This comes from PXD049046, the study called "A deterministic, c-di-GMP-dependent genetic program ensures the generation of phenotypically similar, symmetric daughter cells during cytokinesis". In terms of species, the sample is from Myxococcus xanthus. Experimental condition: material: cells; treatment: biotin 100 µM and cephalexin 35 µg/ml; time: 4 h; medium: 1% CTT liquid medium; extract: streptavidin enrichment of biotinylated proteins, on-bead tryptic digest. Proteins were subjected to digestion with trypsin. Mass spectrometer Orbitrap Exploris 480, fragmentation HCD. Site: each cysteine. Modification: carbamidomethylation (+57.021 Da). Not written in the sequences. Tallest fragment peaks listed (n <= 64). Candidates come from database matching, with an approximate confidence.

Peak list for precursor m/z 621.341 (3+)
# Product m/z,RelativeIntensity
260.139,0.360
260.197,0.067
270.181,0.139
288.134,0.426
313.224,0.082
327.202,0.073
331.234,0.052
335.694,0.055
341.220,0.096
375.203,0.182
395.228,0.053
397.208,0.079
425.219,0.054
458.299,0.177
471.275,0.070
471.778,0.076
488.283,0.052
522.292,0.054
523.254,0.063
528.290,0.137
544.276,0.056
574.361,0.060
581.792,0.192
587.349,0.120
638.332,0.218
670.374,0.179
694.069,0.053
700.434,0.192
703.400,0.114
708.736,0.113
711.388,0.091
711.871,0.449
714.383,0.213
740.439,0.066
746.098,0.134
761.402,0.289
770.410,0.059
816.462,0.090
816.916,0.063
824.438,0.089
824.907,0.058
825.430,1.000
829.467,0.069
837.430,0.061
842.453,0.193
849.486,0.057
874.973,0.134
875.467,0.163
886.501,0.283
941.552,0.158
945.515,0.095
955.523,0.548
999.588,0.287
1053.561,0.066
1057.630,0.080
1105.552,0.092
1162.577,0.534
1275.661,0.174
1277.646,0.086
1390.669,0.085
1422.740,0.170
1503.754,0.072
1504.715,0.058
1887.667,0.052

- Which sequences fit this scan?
  LVGAVFLGCELEKDALK (0.99)

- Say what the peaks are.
  y2 260.197
b3 270.181
y3-H2O 313.224
int(VGAV) 327.202
y3 331.234
b4 341.220
int(GAVF) 375.203
y9-H2O^2 544.276
y5 574.361
y10^2 581.792
b6 587.349
y11^2 638.332
b7 700.434
y6 703.400
y12^2 711.871
y13^2 761.402
y15-NH3^2 816.916
y15^2 825.430
y16^2 874.973
y16^2 M+1 875.467
y8 945.515
y9 1105.552
y10 1162.577
y11 1275.661
y12 1422.740

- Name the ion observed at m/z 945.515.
  Ion: y8. m/z: 945.515. Corresponds to the last 8 residues (ELEKDALK), charge 1+.

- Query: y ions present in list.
  y2, y3, y5, y6, y8, y9, y10, y11, y12, y13, y15 and y16.

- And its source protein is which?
  Rossmann fold nucleotide-binding protein (BHS09_13920, A0AAE6KSA9), residues 42 to 58.